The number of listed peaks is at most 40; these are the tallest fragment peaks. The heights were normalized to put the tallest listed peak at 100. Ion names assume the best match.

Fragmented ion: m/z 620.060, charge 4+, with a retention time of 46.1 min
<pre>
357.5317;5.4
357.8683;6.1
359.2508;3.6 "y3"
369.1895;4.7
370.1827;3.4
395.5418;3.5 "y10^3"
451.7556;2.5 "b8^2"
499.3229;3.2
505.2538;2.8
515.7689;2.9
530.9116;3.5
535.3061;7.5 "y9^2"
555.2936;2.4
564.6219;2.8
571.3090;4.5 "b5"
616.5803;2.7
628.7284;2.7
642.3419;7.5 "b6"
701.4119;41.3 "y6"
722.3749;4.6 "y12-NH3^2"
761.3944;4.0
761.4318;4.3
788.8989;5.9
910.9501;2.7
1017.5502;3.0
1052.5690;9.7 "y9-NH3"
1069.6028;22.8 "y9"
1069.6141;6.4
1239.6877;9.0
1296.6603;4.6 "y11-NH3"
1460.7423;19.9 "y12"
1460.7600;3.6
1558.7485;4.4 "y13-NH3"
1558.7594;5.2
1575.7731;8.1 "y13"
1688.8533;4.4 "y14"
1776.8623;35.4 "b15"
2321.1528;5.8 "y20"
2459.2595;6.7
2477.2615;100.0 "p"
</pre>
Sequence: RPPGYAFLDFEDPRDARDAIR - strong, 90%
PTMs: none
Molecular formula: C110H165N33O33
Calculated mass: 2476.2248 Da
Intensity explained: 76%
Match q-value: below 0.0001
Order not shown by the fragments: P2-Y5, F10-E11, P13-D15, A16-D18, A19-R21

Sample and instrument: The sample comes from Arabidopsis thaliana. Digest: trypsin. Precursors were fragmented using CID; instrument: timsTOF Pro.